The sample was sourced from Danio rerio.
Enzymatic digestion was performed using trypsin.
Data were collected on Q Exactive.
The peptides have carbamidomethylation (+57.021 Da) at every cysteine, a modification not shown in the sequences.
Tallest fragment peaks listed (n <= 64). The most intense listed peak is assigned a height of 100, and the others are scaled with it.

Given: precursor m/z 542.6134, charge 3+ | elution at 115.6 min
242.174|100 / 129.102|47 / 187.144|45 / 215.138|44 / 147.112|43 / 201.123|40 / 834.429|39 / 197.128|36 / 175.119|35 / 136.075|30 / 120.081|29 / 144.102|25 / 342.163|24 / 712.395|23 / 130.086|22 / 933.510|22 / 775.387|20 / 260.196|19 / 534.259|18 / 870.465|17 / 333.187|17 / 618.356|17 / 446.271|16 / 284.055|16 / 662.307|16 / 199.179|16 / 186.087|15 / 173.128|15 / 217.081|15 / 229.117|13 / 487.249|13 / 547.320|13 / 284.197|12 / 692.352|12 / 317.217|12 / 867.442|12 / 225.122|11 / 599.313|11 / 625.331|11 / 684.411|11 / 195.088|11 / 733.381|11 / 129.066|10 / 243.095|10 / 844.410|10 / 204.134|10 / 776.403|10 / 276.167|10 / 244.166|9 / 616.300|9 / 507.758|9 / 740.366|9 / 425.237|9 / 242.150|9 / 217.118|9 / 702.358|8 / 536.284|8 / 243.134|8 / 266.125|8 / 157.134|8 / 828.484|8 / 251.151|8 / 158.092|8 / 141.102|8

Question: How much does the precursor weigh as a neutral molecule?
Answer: (m/z − 1.00728) × 3 = 1624.818 Da.

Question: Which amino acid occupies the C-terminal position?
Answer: That is arginine (R).

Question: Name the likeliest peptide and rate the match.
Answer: {"ELANAGHVTDATLSAR": 0.99}

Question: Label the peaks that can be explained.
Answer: 158.092: y1-NH3, 175.119: y1, 215.138: a2, 225.122: b2-H2O, 243.134: b2, 266.125: int. AGH, 333.187: y3, 446.271: y4, 547.320: y5, 618.356: y6, 692.352: y14 2+, 733.381: y7, 834.429: y8

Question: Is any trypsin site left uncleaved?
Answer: No missed cleavages.

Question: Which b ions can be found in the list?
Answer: b2.